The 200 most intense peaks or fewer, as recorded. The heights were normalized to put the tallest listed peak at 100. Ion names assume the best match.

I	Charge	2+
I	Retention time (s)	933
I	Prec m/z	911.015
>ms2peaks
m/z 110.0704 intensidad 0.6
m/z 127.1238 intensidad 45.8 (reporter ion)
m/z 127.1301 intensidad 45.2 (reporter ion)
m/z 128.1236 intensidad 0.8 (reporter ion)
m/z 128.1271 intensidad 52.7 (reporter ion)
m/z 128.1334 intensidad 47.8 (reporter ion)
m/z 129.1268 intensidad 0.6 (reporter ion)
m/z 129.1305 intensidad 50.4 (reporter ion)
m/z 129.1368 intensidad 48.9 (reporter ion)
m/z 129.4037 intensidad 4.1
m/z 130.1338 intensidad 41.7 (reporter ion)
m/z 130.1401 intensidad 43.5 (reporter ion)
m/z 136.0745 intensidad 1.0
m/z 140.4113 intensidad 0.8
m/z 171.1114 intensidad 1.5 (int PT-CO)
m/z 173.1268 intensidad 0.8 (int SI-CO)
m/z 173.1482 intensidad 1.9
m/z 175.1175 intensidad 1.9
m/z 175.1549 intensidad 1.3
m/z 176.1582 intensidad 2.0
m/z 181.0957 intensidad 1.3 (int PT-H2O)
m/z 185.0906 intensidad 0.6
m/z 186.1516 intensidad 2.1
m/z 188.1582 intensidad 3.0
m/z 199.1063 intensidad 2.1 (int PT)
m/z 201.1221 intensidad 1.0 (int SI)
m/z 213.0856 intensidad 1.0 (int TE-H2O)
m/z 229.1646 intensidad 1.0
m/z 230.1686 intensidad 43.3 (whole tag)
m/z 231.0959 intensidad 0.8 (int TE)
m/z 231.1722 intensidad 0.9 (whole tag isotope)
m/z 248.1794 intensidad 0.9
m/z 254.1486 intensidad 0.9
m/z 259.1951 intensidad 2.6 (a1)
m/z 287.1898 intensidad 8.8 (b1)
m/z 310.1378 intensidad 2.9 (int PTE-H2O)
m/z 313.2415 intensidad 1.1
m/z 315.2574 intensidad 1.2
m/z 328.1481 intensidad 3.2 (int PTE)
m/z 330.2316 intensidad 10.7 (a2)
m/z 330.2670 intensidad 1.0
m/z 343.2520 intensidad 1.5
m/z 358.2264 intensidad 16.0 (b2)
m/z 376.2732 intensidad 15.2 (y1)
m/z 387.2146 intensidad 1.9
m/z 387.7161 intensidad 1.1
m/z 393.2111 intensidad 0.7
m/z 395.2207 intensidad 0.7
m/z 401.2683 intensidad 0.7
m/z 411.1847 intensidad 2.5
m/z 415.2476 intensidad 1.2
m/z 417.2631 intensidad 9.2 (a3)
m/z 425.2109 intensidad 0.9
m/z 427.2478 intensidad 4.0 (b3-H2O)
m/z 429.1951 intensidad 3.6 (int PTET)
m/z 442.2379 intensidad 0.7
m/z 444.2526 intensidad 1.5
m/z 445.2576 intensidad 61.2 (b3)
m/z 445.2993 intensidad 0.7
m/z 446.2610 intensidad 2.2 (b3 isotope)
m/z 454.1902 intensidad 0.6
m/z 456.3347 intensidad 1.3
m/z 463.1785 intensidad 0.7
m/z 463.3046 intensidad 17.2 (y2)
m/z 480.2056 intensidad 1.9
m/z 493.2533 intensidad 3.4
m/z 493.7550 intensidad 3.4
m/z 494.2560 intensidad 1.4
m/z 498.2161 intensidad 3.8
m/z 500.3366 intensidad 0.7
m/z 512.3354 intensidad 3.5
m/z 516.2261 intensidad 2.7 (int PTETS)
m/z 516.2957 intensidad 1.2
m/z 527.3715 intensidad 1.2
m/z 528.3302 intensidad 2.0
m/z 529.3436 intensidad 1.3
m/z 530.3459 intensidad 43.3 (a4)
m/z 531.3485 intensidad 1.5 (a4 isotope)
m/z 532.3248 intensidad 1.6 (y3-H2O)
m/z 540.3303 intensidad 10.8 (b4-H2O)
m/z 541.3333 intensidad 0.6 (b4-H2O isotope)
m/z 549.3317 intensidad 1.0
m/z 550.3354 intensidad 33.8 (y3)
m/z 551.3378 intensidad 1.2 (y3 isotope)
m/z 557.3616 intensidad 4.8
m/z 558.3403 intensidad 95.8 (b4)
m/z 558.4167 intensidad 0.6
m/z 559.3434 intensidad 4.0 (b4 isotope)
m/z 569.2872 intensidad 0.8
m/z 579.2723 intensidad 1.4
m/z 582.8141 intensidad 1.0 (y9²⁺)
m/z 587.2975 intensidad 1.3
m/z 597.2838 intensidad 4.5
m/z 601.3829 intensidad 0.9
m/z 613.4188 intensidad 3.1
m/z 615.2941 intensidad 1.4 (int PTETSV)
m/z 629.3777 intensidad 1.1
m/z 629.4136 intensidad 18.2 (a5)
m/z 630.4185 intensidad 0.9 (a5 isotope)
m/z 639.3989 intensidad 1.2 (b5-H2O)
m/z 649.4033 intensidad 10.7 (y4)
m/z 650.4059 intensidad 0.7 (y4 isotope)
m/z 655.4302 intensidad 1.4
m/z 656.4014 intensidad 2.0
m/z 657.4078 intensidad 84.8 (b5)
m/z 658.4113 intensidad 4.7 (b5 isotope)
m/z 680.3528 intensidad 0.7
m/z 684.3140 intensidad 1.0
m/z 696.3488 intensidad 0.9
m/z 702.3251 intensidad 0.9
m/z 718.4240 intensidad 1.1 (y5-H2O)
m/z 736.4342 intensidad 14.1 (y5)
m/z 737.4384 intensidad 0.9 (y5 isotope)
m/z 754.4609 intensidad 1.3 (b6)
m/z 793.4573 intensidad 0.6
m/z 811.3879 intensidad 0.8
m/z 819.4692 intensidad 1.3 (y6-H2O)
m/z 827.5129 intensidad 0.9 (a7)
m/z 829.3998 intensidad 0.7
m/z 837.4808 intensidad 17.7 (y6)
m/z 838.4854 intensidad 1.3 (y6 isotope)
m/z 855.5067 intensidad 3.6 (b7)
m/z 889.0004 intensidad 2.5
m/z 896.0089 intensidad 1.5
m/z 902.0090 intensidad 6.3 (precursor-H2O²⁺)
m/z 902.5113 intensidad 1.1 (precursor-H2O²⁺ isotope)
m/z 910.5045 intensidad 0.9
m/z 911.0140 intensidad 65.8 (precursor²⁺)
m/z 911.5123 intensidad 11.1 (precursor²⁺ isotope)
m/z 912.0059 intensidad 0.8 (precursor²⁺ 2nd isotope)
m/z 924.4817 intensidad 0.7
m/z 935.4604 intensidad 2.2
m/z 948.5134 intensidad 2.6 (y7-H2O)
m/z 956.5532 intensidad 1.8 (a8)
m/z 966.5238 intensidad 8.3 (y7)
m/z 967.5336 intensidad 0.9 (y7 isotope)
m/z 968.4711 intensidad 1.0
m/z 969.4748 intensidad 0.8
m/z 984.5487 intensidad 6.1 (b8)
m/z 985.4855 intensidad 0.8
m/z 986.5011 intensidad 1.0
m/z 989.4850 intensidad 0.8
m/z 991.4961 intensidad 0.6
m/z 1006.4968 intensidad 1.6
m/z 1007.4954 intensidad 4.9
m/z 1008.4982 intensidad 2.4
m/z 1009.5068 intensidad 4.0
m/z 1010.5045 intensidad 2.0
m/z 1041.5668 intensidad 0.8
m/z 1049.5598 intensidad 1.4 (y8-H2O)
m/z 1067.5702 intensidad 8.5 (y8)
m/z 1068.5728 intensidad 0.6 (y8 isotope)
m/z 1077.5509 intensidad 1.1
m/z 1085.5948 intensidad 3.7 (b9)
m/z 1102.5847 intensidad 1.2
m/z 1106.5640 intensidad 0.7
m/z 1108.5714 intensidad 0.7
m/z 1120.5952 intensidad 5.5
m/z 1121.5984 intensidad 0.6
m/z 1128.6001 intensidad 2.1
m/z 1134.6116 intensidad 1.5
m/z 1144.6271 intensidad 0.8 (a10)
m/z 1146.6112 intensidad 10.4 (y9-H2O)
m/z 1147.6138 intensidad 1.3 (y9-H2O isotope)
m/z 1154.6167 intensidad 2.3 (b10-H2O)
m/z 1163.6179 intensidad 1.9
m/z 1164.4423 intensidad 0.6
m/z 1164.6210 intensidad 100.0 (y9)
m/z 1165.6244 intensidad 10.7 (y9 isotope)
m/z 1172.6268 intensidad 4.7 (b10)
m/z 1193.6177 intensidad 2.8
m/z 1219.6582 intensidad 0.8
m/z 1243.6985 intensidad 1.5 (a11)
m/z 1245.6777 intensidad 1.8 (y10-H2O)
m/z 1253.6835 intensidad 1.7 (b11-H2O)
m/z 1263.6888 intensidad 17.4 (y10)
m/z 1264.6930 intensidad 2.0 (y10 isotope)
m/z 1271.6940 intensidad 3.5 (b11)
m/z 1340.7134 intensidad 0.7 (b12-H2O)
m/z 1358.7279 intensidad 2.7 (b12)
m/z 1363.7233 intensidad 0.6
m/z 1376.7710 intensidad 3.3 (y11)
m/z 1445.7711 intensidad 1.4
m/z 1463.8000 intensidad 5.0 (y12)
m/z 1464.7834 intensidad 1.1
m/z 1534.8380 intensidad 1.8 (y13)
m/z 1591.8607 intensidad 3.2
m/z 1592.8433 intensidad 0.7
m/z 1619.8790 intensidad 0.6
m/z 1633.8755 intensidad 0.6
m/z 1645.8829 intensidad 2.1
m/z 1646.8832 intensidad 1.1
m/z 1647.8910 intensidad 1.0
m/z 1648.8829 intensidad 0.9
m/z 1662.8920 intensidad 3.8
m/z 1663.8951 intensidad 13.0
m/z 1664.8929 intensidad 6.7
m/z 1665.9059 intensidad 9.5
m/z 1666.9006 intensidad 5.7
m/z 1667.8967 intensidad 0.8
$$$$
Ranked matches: {"[TMT6plex]-GASIVPTETSVSSK[TMT6plex]": 0.99}
PTMs: a TMT 6/10/11-plex tag on the N-terminus and a TMT 6/10/11-plex tag on K14; Formula: C73[13C]8H139N17[15N]2O27; Matched intensity: 86%; Cleavages seen: 13 of 13; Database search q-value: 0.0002; Observed mass: 1820.015 Da; Order taken from the database: none

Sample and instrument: Cleavage enzyme: trypsin. For these spectra the fragmentation method was HCD.